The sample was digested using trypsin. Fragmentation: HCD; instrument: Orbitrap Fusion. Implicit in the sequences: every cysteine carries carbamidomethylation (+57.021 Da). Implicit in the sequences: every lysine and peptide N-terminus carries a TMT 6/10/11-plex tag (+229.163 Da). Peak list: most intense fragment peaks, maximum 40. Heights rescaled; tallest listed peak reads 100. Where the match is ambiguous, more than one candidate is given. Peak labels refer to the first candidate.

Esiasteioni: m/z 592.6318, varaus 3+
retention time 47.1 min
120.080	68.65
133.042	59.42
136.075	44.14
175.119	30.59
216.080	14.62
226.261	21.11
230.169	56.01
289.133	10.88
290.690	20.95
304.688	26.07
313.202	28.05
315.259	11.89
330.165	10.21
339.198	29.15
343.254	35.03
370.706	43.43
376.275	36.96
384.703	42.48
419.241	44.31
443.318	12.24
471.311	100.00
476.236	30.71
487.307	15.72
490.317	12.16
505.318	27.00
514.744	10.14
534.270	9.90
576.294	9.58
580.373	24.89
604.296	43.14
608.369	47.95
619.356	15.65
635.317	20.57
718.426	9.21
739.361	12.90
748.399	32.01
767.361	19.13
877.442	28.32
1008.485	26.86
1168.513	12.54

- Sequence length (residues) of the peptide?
  Number of residues: 12.

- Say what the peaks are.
  133.042 (immonium C(cam)), 175.119 (y1), 230.169 (intact tag), 289.133 (y2-NH3), 304.688 (b3^2), 315.259 (a1), 330.165 (internal LTD), 343.254 (b1), 384.703 (b4^2), 419.241 (y3), 443.318 (a2), 471.311 (b2), 514.744 (b6^2), 534.270 (y4), 580.373 (a3), 608.369 (b3), 635.317 (y5), 748.399 (y6), 877.442 (y7), 1008.485 (y8), 1168.513 (y9)

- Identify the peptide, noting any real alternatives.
  LQHCMELTDLMR [0.99]